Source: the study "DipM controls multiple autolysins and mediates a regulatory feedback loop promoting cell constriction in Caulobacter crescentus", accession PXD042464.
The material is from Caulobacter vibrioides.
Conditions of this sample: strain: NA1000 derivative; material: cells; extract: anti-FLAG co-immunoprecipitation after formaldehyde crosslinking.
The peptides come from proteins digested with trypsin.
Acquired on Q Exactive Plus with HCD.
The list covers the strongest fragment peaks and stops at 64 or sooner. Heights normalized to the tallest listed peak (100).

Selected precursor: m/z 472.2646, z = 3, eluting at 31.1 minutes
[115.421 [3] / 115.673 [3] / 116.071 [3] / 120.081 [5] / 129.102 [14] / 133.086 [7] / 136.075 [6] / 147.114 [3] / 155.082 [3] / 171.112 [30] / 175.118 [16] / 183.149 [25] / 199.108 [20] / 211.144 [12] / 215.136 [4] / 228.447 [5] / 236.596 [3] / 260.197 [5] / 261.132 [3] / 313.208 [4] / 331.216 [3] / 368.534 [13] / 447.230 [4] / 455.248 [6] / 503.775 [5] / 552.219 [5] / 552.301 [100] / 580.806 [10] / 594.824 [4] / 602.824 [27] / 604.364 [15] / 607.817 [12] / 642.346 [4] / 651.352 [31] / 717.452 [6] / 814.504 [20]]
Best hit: IPTPINVYGERR
Reliability: secure
Modified residues: none
Molecular formula: C63H103N19O18
Theoretical neutral mass: 1413.7728 Da
Backbone bonds with an ion: 7 of 11
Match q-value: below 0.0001
Source protein: Bifunctional protein PutA (putA, A0A0H3C5Q1)
Protein positions: 500-511
Species: Caulobacter vibrioides
Precursor neutral mass: 1413.772 Da
Order not shown by the fragments: N6-E10
Peak assignments:
[115.421 [3] (unknown) / 115.673 [3] (unknown) / 116.071 [3] (unknown) / 120.081 [5] (unknown) / 129.102 [14] (unknown) / 133.086 [7] (unknown) / 136.075 [6] (imm. Y) / 147.114 [3] (unknown) / 155.082 [3] (unknown) / 171.112 [30] (int PT-CO) / 175.118 [16] (y1) / 183.149 [25] (a2) / 199.108 [20] (int PT) / 211.144 [12] (b2) / 215.136 [4] (unknown) / 228.447 [5] (unknown) / 236.596 [3] (unknown) / 260.197 [5] (unknown) / 261.132 [3] (unknown) / 313.208 [4] (y2-H2O) / 331.216 [3] (y2) / 368.534 [13] (y9 3+) / 447.230 [4] (y7 2+) / 455.248 [6] (unknown) / 503.775 [5] (y8 2+) / 552.219 [5] (unknown) / 552.301 [100] (y9 2+) / 580.806 [10] (unknown) / 594.824 [4] (unknown) / 602.824 [27] (y10 2+) / 604.364 [15] (unknown) / 607.817 [12] (unknown) / 642.346 [4] (y11-H2O 2+) / 651.352 [31] (y11 2+) / 717.452 [6] (unknown) / 814.504 [20] (unknown)]